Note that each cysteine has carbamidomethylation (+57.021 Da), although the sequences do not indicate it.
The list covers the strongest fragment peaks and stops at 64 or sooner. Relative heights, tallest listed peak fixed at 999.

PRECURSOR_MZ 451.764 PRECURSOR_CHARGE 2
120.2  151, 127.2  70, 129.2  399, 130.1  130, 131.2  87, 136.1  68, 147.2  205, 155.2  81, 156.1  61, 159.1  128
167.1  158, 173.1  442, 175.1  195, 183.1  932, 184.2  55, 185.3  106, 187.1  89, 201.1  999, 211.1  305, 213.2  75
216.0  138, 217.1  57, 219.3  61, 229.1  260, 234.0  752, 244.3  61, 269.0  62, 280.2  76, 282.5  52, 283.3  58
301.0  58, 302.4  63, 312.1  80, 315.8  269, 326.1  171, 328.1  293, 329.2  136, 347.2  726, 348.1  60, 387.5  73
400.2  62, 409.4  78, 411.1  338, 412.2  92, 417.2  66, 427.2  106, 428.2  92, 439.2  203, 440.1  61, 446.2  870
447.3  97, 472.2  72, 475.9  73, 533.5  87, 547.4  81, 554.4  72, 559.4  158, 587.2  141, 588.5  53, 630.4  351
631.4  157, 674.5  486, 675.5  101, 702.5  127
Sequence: EVDIVLSK
Probability: 0.99
Modifications: none | Theoretical neutral mass: 901.5120 Da | Protein: Cobaltochelatase subunit CobS (cobS, A0A1S1NV46) | Protein positions: 224-231
Annotation:
129.2  y1-H2O
147.2  y1
201.1  a2
211.1  b2-H2O
216.0  y2-H2O
229.1  b2
234.0  y2
280.2  y5++
326.1  b3-H2O
347.2  y3
439.2  b4-H2O
440.1  b4-H2O isotope
446.2  y4
447.3  y4 isotope
559.4  y5
674.5  y6
675.5  y6 isotope

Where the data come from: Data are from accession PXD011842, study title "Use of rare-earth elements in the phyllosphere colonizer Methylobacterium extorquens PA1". The material is from Methylorubrum extorquens PA1. Experimental condition: strain: PA1; material: bacterial cells. The peptides come from proteins digested with trypsin. Precursors were fragmented using HCD; instrument: Orbitrap Fusion. The fragment scans are low resolution (about ±0.5 m/z).